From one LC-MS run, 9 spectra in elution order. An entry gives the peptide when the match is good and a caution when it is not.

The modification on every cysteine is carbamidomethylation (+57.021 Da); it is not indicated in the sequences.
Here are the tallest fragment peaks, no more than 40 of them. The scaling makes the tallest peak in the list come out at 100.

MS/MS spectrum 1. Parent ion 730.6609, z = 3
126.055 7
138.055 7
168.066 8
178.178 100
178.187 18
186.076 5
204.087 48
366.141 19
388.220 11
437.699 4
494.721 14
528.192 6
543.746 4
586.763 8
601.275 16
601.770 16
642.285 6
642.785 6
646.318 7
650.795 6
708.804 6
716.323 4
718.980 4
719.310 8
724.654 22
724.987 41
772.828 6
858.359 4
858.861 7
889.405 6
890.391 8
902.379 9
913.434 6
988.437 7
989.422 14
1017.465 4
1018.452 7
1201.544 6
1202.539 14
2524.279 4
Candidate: GGQAHHGTQNPSQ(+0.98)DQGNSPSGK
Conf.: 45%
Alternatives: GGQAHHGTQNPSQDQ(+0.98)GNSPSGK 35%
Positional isomers that this scan does not fully resolve.
Neutral mass: 2188.961 Da
Assigned peaks for the leading candidate:
388.220	y4+
437.699	b9++
494.721	b10++
586.763	b12++
601.770	y12++
642.285	b13-H2O++
642.785	b13-H2O++ isotope
646.318	y7+
708.804	b14++
724.654	prec-H2O+++
724.987	prec-NH3+++
772.828	b15++
858.359	b17++
858.861	b17++ isotope
889.405	y9+
988.437	b10+
1018.452	y10+
1202.539	y12+

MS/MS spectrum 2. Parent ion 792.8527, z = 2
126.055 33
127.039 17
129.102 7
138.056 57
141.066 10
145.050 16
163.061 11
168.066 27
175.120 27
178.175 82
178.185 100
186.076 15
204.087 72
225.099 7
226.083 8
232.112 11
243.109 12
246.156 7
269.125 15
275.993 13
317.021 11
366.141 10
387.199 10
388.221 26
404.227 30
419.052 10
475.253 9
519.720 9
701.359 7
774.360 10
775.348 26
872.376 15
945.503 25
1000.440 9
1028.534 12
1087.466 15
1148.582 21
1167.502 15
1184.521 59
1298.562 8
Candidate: GTQNPSQDQGN(-17.03)SPSGK
Conf.: 25%
Alternatives: GTQNPSQDQ(-17.03)GNSPSGK 10%
Positional isomers that this scan does not fully resolve.
Neutral mass: 1583.691 Da
Assigned peaks for the leading candidate:
129.102	y1-H2O+
141.066	b2-H2O+
269.125	b3-H2O+
388.221	y4+
475.253	y5+
872.376	y9+
1000.440	y10+
1087.466	y11+
1167.502	y12-NH3+
1184.521	y12+
1298.562	y13+

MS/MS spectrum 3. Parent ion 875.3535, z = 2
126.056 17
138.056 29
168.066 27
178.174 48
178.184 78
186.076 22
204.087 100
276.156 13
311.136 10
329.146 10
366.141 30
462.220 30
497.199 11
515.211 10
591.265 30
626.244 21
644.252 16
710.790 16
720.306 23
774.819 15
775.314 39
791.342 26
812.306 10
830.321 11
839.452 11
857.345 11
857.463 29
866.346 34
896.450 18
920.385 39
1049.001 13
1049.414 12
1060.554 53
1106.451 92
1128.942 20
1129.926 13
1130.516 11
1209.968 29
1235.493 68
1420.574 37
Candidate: EAQGQ(+0.98)EGEEAEEGEEK
Conf.: 75%
Alternatives: EAQ(+0.98)GQEGEEAEEGEEK 20%
Positional isomers that this scan does not fully resolve.
Neutral mass: 1748.692 Da
Assigned peaks for the leading candidate:
276.156	y2+
311.136	b3-H2O+
329.146	b3+
462.220	y4+
497.199	b5-H2O+
515.211	b5+
591.265	y5+
626.244	b6-H2O+
644.252	b6+
720.306	y6+
775.314	y14++
791.342	y7+
812.306	b8-H2O+
830.321	b8+
866.346	prec-H2O++
920.385	y8+
1106.451	y10+
1235.493	y11+

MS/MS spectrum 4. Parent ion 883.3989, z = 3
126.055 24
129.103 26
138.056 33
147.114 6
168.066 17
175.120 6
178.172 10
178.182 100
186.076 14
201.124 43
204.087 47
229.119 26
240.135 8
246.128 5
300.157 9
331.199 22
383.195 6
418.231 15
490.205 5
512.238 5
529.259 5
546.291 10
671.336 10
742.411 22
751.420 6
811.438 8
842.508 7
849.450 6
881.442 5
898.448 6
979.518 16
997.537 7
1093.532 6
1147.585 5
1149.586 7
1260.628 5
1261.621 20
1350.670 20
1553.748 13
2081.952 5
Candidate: DIATEKPGS(+79.97)PVKST(+79.97)PAS(+79.97)PVQSPSK
Conf.: 35%
Alternatives: DIATEKPGS(+79.97)PVKS(+79.97)TPAS(+79.97)PVQSPSK 25%; DIATEKPGSPVKS(+79.97)T(+79.97)PAS(+79.97)PVQSPSK 10%; DIATEKPGS(+79.97)PVKS(+79.97)T(+79.97)PASPVQSPSK 10%
Positional isomers that this scan does not fully resolve.
Neutral mass: 2647.175 Da
Assigned peaks for the leading candidate:
129.103	y1-H2O+
147.114	y1+
201.124	a2+
229.119	b2+
300.157	b3+
331.199	y3+
383.195	b4-H2O+
418.231	y4+
512.238	b5-H2O+
529.259	y5-NH3+
546.291	y5+
742.411	y7+
811.438	y8-H3PO4+
881.442	b9-H3PO4+
979.518	y10-H3PO4+

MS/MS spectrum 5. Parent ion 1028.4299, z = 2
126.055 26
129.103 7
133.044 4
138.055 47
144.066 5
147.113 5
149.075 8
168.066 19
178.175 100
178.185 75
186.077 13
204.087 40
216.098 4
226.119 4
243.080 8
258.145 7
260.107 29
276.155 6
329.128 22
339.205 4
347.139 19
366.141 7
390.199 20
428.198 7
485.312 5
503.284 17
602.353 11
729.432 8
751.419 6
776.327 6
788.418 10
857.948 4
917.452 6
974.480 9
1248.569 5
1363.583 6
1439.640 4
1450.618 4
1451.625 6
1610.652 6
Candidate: MQSVCSDCNGEGEVINEK
Conf.: 99%
Alternatives: n/a
Calculated mass: 2054.8343 Da
Share of listed intensity explained: 35%
Neutral mass: 2054.845 Da
Order taken from the database: M1-Q2, D7-N9, G12-E13
Assigned peaks:
129.103	y1-H2O+
133.044	C(cam) immonium
147.113	y1+
243.080	b2-NH3+
258.145	y2-H2O+
260.107	b2+
276.155	y2+
329.128	b3-H2O+
347.139	b3+
390.199	y3+
428.198	b4-H2O+
503.284	y4+
602.353	y5+
788.418	y7+
917.452	y8+
974.480	y9+
1363.583	y12+
1450.618	y13+
1451.625	y13+ isotope
1610.652	y14+

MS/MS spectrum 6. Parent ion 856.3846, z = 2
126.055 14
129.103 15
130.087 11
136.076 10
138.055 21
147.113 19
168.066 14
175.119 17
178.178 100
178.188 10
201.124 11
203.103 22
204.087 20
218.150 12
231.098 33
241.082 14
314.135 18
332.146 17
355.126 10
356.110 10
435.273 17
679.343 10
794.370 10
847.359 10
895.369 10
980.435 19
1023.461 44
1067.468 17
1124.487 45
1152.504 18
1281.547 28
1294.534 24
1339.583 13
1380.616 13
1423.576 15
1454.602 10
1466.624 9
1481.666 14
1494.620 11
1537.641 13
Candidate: TETVEEPLEEDEAAK, carrying a sodium ion in place of a proton (+21.982 Da) at an undetermined site
Conf.: 90%
Alternatives: n/a
Neutral mass: 1710.755 Da
Assigned peaks:
129.103	y1-H2O+
130.087	y1-NH3+
147.113	y1+
201.124	y2-NH3+
203.103	a2+
218.150	y2+
231.098	b2+
314.135	b3-H2O+
332.146	b3+
1023.461	y9+
1152.504	y10+
1281.547	y11+
1294.534	b11+
1380.616	y12+
1423.576	b12+
1466.624	a13+
1481.666	y13+
1494.620	b13+

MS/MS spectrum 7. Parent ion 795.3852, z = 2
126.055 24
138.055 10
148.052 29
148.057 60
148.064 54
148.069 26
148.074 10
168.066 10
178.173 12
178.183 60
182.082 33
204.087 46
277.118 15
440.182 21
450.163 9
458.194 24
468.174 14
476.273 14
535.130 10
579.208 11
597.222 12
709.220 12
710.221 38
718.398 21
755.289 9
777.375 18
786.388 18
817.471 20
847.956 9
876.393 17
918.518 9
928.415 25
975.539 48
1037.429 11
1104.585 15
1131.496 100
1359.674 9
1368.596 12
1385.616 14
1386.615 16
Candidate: ETD(-18.01)GTEGTVEIETVK
Conf.: 70%
Alternatives: ETDGT(-18.01)EGTVEIETVK 10%
Positional isomers that this scan does not fully resolve.
Neutral mass: 1588.756 Da
Assigned peaks for the leading candidate:
468.174	b5-H2O+
476.273	y4+
597.222	b6-H2O+
718.398	y6+
755.289	b8-H2O+
817.471	y7+
918.518	y8+
975.539	y9+
1104.585	y10+
1359.674	y13+

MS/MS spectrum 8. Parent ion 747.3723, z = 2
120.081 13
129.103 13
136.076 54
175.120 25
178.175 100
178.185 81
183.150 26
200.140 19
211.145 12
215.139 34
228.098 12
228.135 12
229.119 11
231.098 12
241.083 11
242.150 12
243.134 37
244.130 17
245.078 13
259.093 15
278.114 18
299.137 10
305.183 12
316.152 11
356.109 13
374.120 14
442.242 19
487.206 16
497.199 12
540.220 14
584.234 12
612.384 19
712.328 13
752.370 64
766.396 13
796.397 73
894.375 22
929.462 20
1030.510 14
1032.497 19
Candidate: EETHSKPIYNLY
Conf.: 60%
Alternatives: n/a
Neutral mass: 1492.730 Da
Assigned peaks:
136.076	Y immonium
231.098	a2+
241.083	b2-H2O+
259.093	b2+
497.199	b4+
584.234	b5+
712.328	b6+

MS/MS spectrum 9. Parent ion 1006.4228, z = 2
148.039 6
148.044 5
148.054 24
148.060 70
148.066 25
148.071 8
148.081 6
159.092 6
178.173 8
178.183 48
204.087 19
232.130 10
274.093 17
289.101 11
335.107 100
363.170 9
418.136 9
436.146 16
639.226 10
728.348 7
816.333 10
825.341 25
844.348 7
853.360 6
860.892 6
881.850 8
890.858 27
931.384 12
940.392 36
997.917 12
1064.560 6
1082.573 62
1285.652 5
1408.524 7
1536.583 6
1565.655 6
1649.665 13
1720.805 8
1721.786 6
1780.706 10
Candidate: GSQSSGSDSDSHFEQLMVN
Conf.: 90%
Alternatives: n/a
Calculated mass: 2010.8225 Da
Share of listed intensity explained: 26%
Neutral mass: 2010.831 Da
Order taken from the database: G1-S5, G6-E14
Assigned peaks:
232.130	y2+
363.170	y3+
816.333	b16-H2O++
825.341	b16++
881.850	b17-H2O++
890.858	b17++
931.384	b18-H2O++
940.392	b18++
1408.524	b14+
1536.583	b15+
1565.655	y14+
1649.665	b16+
1780.706	b17+

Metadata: Proteins reduced (DTT), alkylated (iodoacetamide), trypsin digested twice, desalted on C18/HLB; intact glycopeptides enriched by Oasis MAX and/or ZIC-HILIC in different orders; some treated with exoglycosidases; LC-MS/MS on Orbitrap Fusion Lumos with stepped collision energy. Experimental condition: organism: Mus musculus; material: brain; treatment: fucosidase. Digestion enzyme: trypsin. Setup: Orbitrap Fusion Lumos, HCD.